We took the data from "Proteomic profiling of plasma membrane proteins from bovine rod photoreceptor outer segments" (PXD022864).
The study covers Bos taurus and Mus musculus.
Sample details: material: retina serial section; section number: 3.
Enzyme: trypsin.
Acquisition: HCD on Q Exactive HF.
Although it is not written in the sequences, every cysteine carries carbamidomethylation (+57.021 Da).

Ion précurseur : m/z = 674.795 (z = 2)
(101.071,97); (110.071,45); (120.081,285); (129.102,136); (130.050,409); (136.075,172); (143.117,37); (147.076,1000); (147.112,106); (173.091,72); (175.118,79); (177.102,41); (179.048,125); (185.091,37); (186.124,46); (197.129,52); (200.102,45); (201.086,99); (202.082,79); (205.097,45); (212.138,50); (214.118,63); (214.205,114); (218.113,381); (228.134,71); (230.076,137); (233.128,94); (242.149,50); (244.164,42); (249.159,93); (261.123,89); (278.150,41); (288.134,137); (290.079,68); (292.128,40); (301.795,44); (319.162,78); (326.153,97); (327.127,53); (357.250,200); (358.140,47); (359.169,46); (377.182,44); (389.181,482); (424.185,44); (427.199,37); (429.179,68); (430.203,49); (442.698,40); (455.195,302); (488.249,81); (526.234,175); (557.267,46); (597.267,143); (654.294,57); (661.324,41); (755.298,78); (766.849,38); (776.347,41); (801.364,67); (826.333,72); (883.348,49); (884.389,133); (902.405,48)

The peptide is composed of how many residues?
13 amino acid residues.

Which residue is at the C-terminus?
Q (glutamine).

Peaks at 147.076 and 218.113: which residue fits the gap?
The interval measures 71.037 and matches alanine (A), residue mass 71.037.

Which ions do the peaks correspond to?
y1 +Q at 147.08 | y2 +A at 218.11 | y3 +T at 319.16 | b2 +ND at 230.08 | b3 +P at 327.13 | b4 +P at 424.19 | b7 +MEA at 755.30 | b8 +A at 826.33 | b9 +G at 883.35 | y1-NH3 at 130.05 | y2-H2O at 200.10 | y2-NH3 at 201.09 | y8-H2O at 776.35 | a2 at 202.08 | int(PPM) at 326.15 | int(PME) at 358.14 | int(AGFT) at 377.18 | int(PMEA) at 429.18 | int(PPME) at 455.20 | int(PPMEA) at 526.23 | int(PPMEAA) at 597.27 | imm. Q at 101.07 | imm. F at 120.08

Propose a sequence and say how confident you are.
NDPPMEAAGFTAQ
Match probability: 99%
Not ruled out: n/a

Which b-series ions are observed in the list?
b2, b3, b4, b7, b8 and b9.

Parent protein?
Elongation factor 1-alpha 1 (EEF1A1, P68103, Bos taurus), residues 331 to 343; number of other genes with the same peptide: 7.

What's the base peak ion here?
Peak m/z 147.076 -> y1: the last residue (Q), charge 1+.

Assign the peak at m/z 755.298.
For m/z 755.298, the assignment is b7: the first 7 residues (NDPPMEA), charge 1+.